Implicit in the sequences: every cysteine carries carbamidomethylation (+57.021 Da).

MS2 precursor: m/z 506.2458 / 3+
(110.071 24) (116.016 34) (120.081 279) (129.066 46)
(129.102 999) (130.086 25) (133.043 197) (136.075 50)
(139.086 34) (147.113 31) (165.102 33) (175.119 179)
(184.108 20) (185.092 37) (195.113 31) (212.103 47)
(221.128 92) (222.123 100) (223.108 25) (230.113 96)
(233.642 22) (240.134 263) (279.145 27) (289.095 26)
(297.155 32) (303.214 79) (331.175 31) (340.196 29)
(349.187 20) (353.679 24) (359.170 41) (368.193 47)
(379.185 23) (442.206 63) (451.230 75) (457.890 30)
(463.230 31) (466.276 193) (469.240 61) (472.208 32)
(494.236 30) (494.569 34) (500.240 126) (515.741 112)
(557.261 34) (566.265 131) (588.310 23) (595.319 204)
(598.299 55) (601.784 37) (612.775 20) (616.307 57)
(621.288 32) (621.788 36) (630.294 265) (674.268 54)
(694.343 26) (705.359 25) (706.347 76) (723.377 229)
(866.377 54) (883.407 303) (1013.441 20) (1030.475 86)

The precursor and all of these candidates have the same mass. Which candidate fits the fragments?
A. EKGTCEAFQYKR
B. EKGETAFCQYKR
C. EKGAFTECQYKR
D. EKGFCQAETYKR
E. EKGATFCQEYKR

E, sequence EKGATFCQEYKR. b and y ions matched in the spectrum: 7 for A, 9 for B, 10 for C, 7 for D and 14 for E.

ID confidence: 0.99
Annotated peaks: 883.407 (y6) | 120.081 (imm. F) | 630.294 (y10^2+) | 240.134 (b2-H2O) | 723.377 (y5) | 595.319 (y4) | 133.043 (imm. C(cam)) | 466.276 (y3) | 175.119 (y1) | 566.265 (y8^2+) | 500.240 (precursor-H2O^3+) | 515.741 (y7^2+) | 230.113 (int GAT) | 1030.475 (y7) | 303.214 (y2) | 706.347 (y5-NH3) | 442.206 (y6^2+) | 469.240 (b5-H2O) | 616.307 (b6-H2O) | 866.377 (y6-NH3) | 136.075 (imm. Y) | 368.193 (b4-H2O) | 212.103 (int GAT-H2O) | 129.066 (int GA) | 601.784 (y9^2+) | 185.092 (b4-NH3^2+) | 621.788 (y10-H2O^2+ M+1) | 557.261 (y8-H2O^2+) | 621.288 (y10-H2O^2+) | 297.155 (b3-H2O) | 463.230 (y11^3+) | 694.343 (y11^2+) | 289.095 (int CQ) | 353.679 (y5-NH3^2+) | 233.642 (y3^2+) | 1013.441 (y7-NH3)